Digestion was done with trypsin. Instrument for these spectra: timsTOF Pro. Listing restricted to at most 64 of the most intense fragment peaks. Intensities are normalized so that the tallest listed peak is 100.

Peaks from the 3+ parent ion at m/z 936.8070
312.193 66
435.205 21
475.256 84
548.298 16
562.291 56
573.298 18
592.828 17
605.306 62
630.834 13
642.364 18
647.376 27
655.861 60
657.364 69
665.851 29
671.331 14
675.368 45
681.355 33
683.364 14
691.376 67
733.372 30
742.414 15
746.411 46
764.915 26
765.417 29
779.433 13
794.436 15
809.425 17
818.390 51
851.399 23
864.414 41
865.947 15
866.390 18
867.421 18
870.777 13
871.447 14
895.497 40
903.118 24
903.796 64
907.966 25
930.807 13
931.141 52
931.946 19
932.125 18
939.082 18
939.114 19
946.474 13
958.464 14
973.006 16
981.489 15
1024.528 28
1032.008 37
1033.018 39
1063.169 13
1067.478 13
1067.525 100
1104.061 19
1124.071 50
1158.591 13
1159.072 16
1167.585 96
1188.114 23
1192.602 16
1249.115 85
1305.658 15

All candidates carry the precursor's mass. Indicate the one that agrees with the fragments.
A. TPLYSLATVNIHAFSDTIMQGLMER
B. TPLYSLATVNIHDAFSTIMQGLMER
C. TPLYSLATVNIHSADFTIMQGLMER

A. Matched b and y ions stand at 23 for A, 21 for B and 21 for C.

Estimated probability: 0.99
Fragment annotation: y19(2+) at 1067.53, y21(2+) at 1167.59, y22(2+) at 1249.12, b4 at 475.26, b6-H2O at 657.36, b13(2+) at 691.38, b3 at 312.19, y5 at 605.31, b12(2+) at 655.86, b5 at 562.29, parent-NH3(3+) at 931.14, y14(2+) at 818.39, y20(2+) at 1124.07, b7 at 746.41, b6 at 675.37, y7 at 864.41, y18(2+) at 1032.01, y6 at 733.37, b14(2+)+i at 765.42, a6 at 647.38, b14(2+) at 764.92, b17-NH3(2+) at 907.97, y3 at 435.21, y16(2+) at 931.95, y21-NH3(2+) at 1159.07, b18(2+) at 973.01, y17(2+) at 981.49, b16(2+) at 865.95, y23(2+) at 1305.66, y23(3+) at 870.78, parent-H2O(3+) at 930.81, y21-H2O(2+) at 1158.59